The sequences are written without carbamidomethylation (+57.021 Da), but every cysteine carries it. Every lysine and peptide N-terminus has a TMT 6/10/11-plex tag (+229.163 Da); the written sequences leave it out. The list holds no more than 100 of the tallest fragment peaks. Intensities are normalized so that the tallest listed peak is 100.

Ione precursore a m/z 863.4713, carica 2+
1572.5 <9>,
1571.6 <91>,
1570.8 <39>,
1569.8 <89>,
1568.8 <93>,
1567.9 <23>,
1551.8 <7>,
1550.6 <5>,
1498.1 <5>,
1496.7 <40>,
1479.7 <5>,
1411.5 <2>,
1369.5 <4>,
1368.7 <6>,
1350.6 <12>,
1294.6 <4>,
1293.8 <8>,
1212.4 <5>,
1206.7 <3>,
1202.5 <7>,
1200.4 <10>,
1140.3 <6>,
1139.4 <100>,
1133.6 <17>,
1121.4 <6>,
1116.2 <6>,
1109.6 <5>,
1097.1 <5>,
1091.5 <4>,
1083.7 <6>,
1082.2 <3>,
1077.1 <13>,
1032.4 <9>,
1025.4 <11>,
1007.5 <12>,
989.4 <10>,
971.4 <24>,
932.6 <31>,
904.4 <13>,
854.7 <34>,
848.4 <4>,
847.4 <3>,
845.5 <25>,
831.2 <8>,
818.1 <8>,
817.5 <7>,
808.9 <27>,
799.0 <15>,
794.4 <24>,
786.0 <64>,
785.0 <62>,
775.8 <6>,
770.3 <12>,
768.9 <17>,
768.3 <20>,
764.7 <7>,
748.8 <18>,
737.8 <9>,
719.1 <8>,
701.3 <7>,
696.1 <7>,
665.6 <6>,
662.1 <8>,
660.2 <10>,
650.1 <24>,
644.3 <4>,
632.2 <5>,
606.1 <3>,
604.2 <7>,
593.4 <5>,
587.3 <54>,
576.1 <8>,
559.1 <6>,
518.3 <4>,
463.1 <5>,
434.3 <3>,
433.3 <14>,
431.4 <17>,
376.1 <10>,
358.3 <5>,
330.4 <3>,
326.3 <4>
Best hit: KGGCAGSGCGK
Posterior probability: 0.99
Formula: C62[13C]12H127N18[15N]3O21S2; Calculated mass: 1724.9270 Da; Precursor error: +0.6 ppm; Bonds covered: 9 of 10; Organism: Homo sapiens; Observed mass: 1724.928 Da; Residues the ladder does not order: C4-A5
Peaks accounted for: 358.3 is y1-H2O, 376.1 is y1, 433.3 is y2, 434.3 is y2 iso1, 587.3 is b1, 593.4 is y3, 644.3 is b2, 650.1 is y4, 701.3 is b3, 794.4 is y6, 847.4 is y7-H2O, 848.4 is y7-NH3, 854.7 is parent-H2O^2+, 904.4 is a5, 932.6 is b5, 971.4 is b6-H2O, 989.4 is b6, 1007.5 is y8-H2O, 1025.4 is y8, 1121.4 is y10-H2O, 1133.6 is b8, 1139.4 is y10, 1140.3 is y10 iso1, 1293.8 is b9, 1294.6 is b9 iso1, 1350.6 is b10

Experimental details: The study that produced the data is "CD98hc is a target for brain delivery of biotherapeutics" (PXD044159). The sample was obtained from Homo sapiens. Cleavage enzyme: trypsin. Tandem mass spectra were obtained on Orbitrap Fusion by means of CID fragmentation. MS2 resolution: low (0.5 m/z tolerance).